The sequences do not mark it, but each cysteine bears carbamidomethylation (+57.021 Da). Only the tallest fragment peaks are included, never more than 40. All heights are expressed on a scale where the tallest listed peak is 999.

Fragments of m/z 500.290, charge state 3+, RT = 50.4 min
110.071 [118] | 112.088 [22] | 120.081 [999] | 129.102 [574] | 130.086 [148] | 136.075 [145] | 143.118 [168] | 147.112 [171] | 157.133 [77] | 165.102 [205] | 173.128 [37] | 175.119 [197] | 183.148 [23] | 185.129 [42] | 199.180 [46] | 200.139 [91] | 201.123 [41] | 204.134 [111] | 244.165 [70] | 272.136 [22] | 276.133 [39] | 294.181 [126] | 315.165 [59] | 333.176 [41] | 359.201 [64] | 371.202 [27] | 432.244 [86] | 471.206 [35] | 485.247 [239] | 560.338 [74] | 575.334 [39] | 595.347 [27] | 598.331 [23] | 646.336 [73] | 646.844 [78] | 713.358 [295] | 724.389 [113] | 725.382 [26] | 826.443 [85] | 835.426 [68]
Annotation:
| m/z | ion |
|---|---|
| 112.088 | immonium R-NH3 |
| 129.102 | y(1)-H2O |
| 130.086 | y(1)-NH3 |
| 147.112 | y(1) |
| 204.134 | y(2) |
| 272.136 | b(2) |
| 315.165 | y(3)-H2O |
| 333.176 | y(3) |
| 371.202 | b(3) |
| 432.244 | y(4) |
| 485.247 | b(4) |
| 560.338 | y(5) |
| 575.334 | b(10)-NH3++ |
| 598.331 | b(5) |
| 713.358 | b(6) |
| 826.443 | b(7) |
Possible peptides:
  RDVNLDLIKVEGK: 99%
PTMs: none | Molecular formula: C65H115N19O21 | Explained intensity: 41% | Bonds covered: 11 of 12 | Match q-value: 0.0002 | Stretches of unproven order: R1-D2

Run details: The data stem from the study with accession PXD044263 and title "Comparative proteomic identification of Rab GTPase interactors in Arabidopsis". Material from Arabidopsis thaliana was analysed. Sample conditions: strain: Col-0; material: roots; treatment: naphthyl acetic acid; dose: 5 µM; time: 3 days after treatment (17 days growth); medium: 0.3x Murashige and Skoog, 1% sucrose, liquid; extract: anti-GFP co-immunoprecipitation of crosslinked microsomes. The sample was digested using trypsin. Acquired on Q Exactive.